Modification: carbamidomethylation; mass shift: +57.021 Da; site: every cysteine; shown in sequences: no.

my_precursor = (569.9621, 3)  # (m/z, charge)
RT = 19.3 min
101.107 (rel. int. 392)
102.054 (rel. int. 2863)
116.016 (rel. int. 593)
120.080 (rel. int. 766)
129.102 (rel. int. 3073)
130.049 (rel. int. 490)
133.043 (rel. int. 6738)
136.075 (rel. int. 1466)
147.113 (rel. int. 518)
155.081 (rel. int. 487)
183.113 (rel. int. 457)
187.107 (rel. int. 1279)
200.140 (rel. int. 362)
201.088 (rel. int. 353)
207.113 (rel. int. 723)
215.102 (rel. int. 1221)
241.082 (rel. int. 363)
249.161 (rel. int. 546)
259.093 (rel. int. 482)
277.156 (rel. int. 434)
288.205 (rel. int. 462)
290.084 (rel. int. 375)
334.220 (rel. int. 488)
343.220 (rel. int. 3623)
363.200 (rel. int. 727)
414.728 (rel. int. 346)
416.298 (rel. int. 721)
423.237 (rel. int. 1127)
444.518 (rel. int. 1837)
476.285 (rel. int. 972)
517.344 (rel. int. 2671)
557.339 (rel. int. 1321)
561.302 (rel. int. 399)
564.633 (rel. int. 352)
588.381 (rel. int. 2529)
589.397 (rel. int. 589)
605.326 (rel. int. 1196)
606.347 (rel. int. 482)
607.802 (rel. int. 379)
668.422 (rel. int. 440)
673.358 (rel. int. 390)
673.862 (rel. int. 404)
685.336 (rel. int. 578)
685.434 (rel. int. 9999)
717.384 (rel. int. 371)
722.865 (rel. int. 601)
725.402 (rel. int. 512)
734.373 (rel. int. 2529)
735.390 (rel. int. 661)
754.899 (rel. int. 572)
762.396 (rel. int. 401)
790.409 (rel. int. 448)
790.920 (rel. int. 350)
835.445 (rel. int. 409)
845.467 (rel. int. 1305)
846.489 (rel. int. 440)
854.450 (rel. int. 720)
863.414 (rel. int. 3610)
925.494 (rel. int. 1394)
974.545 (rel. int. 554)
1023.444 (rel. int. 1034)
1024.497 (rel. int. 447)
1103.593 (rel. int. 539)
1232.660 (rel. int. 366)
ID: KAYLEEECPATLRK - near certain, 99%
Protein: Zinc-alpha-2-glycoprotein (AZGP1, P25311) | Position in protein: 179-192 | Organism: Homo sapiens | Precursor neutral mass: 1706.864 Da | Residues whose order the peaks leave open: K1-A2, L12-R13
Matched peaks:
ion	m/z
y6	685.434
immonium C(cam)	133.043
y6 2+	343.220
b7	863.414
y1-H2O	129.102
immonium E	102.054
y4	517.344
y5	588.381
b6	734.373
immonium Y	136.075
y7	845.467
b5	605.326
y7 2+	423.237
b8	1023.444
b4	476.285
b3	363.200
y3	416.298
int. YL-CO	249.161
y1	147.113
y6-H2O 2+	334.220
int. EE	259.093
b2-NH3	183.113
int. YL	277.156
a1	101.107
y10-H2O 2+	607.802
int. EE-H2O	241.082
b2	200.140
y7-NH3 2+	414.728

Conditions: The sample analysed here came from Homo sapiens. Fragmentation by HCD.